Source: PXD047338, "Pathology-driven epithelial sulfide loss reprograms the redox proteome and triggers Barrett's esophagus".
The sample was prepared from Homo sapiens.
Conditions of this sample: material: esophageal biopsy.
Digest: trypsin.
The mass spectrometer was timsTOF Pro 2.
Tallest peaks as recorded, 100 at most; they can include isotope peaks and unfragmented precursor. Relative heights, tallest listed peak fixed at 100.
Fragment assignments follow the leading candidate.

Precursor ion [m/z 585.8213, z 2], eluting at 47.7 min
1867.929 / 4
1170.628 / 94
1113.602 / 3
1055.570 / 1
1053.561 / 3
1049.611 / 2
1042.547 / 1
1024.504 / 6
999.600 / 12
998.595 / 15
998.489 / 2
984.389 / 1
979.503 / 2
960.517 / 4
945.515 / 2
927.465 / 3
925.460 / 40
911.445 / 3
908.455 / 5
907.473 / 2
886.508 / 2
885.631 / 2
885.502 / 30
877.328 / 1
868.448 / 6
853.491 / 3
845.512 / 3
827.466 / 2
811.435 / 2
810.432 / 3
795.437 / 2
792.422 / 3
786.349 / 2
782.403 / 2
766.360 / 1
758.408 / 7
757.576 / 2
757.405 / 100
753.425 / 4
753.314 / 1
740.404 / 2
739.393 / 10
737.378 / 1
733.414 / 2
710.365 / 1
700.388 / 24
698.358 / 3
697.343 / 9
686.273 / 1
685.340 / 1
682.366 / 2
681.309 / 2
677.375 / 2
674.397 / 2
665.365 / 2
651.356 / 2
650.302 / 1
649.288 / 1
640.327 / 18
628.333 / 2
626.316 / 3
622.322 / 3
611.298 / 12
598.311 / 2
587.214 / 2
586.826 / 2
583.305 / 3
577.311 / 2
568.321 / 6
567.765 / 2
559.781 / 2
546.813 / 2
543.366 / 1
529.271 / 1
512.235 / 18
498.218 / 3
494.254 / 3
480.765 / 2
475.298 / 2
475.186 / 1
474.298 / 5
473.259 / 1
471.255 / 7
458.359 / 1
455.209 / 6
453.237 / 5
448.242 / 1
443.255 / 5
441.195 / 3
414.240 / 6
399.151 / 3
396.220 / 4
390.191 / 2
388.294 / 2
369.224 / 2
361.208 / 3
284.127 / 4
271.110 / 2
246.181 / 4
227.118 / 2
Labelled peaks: 246.181 = y2; 361.208 = y3; 396.220 = b4-H2O; 414.240 = b4; 443.255 = y8++; 453.237 = b5-H2O; 471.255 = b5; 474.298 = y4; 475.298 = y4 isotope; 577.311 = parent-NH3++; 682.366 = y6-H2O; 697.343 = b7; 700.388 = y6; 739.393 = y7-H2O; 757.405 = y7; 758.408 = y7 isotope; 792.422 = b8-H2O; 810.432 = b8; 811.435 = b8 isotope; 885.502 = y8; 886.508 = y8 isotope; 925.460 = b9; 998.595 = y9; 999.600 = y9 isotope; 1113.602 = y10; 1170.628 = parent
Interpretation: GDLKGPEIDVK
Conf.: high
Could also be: n/a
Modifications: none
Theoretical neutral mass: 1169.6292 Da
Mass error: -1.0 ppm
Matched intensity: 65%
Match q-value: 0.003
Protein's organism: Homo sapiens
Cleavage: one end was not made by the enzyme
Order not fixed by the main ion series: P6-E7, V10-K11